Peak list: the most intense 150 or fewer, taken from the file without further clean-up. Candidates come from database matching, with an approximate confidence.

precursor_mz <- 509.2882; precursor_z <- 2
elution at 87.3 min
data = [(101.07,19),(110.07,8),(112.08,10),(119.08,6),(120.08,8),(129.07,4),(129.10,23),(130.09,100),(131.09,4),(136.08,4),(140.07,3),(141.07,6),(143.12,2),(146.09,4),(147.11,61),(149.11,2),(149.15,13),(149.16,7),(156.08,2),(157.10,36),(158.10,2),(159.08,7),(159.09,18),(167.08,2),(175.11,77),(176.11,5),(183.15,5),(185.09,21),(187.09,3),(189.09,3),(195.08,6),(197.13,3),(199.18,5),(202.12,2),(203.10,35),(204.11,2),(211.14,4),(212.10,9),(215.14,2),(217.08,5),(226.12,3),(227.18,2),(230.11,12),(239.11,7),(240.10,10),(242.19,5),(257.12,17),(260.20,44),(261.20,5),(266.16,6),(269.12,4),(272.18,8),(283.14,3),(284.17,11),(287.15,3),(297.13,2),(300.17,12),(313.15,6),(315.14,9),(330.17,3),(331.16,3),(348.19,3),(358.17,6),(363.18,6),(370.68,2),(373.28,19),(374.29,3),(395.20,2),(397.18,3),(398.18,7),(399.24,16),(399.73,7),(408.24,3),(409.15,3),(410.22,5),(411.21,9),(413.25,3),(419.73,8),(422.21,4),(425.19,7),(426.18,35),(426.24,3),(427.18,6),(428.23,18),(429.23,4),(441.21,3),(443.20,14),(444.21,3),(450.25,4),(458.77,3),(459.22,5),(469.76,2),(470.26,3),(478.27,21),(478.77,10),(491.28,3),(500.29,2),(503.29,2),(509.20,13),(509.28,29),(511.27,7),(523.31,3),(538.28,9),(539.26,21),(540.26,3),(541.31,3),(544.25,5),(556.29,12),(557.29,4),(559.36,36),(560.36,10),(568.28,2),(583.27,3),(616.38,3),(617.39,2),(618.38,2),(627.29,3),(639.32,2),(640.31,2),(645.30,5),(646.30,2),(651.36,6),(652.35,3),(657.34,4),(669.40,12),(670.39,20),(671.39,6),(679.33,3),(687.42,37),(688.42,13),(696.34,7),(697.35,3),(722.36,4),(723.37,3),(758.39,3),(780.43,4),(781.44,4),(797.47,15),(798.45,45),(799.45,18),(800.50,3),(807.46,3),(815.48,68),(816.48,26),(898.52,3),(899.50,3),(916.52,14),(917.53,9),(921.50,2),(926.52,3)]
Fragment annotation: 147.11 is y1 +K, 260.20 is y2 +I, 373.28 is y3 +L, 559.36 is y4 +W, 687.42 is y5 +Q, 815.48 is y6 +Q, 408.24 is y6^2, 916.52 is y7 +T, 458.77 is y7^2, 203.10 is b2 +TT, 331.16 is b3 +Q, 459.22 is b4 +Q, 645.30 is b5 +W, 758.39 is b6 +L, 129.10 is y1-H2O, 130.09 is y1-NH3, 242.19 is y2-H2O, 670.39 is y5-NH3, 798.45 is y6-NH3, 399.73 is y6-NH3^2, 898.52 is y7-H2O, 899.50 is y7-NH3, 450.25 is y7-NH3^2, 185.09 is b2-H2O, 313.15 is b3-H2O, 441.21 is b4-H2O, 627.29 is b5-H2O, 175.11 is a2, 500.29 is precursor-H2O^2, 199.18 is internal LI-CO, 202.12 is internal TQ-CO, 212.10 is internal TQ-H2O, 227.18 is internal LI, 230.11 is internal TQ, 257.12 is internal QQ, 272.18 is internal WL-CO, 287.15 is internal QW-CO, 300.17 is internal WL, 315.14 is internal QW, 358.17 is internal TQQ, 413.25 is internal WLI, 428.23 is internal QWL, 443.20 is internal QQW, 541.31 is internal QWLI, 544.25 is internal TQQW, 556.29 is internal QQWL, 101.07 is immonium Q, 159.09 is immonium W, 131.09 is y1-NH3 isotope, 176.11 is a2 isotope, 204.11 is b2 isotope, 261.20 is y2 isotope, 374.29 is y3 isotope, 429.23 is internal QWL isotope, 557.29 is internal QQWL isotope, 560.36 is y4 isotope, 646.30 is b5 isotope, 671.39 is y5-NH3 isotope, 688.42 is y5 isotope, 799.45 is y6-NH3 isotope, 816.48 is y6 isotope, 917.53 is y7 isotope
Top hit: TTQQWLIK [very high]
Mods: none
Molecular formula: C47H76N12O13
Error: -3.6 ppm
Share of listed intensity explained: 63%
Bonds covered: 7 of 7
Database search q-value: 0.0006
From protein: ATP synthase F(0) complex subunit a (MT-ATP6, P00846)
Protein positions: 44-51
Protein's organism: Homo sapiens
Residues the ladder does not order: none

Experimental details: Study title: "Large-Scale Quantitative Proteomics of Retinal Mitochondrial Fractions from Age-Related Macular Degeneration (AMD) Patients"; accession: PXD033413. The material is from Homo sapiens. Recorded for this sample: material: retinal pigment epithelium, organelle-enriched fraction; clinical group: early AMD (Minnesota Grading System stage 2). Digested with trypsin. MS used: Orbitrap Fusion Lumos.